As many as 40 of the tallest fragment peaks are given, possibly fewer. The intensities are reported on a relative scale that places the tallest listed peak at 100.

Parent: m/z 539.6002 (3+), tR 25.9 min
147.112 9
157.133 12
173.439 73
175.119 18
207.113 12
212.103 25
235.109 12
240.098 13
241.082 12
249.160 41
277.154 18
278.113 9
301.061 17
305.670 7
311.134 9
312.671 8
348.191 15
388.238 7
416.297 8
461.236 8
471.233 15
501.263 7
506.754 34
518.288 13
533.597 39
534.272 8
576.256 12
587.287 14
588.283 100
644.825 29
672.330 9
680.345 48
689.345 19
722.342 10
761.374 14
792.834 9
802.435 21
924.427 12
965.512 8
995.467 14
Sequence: QEAIYAYNFEGRR
Assignment confidence: 99%
Mods: none
Mass error: +2.8 ppm
Share of listed intensity explained: 63%
Bond coverage: 7 of 12
Organism: Clostridioides difficile
Precursor neutral mass: 1615.779 Da
Residues the ladder does not order: Q1-E2, Y7-E10, G11-R12
Ion assignments: 175.119 [y1], 207.113 [int(YA-CO)], 235.109 [int(YA)], 240.098 [b2-H2O], 241.082 [b2-NH3], 249.160 [int(IY-CO)], 277.154 [int(IY)], 278.113 [int(YN)], 311.134 [b3-H2O], 348.191 [int(AIY)], 388.238 [y3], 471.233 [y7^2+], 506.754 [y8^2+], 533.597 [parent-H2O^3+], 587.287 [b5-H2O], 588.283 [y9^2+], 644.825 [y10^2+], 680.345 [y11^2+], 761.374 [y6-NH3], 924.427 [y7-NH3], 995.467 [y8-NH3]

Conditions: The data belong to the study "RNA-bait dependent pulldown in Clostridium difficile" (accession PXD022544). Taxonomy: Clostridioides difficile 630. The sample: strain: 630; material: cell lysate; extract: RNA-bait pull-down eluate (streptavidin beads). The digest was prepared with trypsin. The peptide ions were fragmented by HCD; the mass spectrometer was Orbitrap Fusion.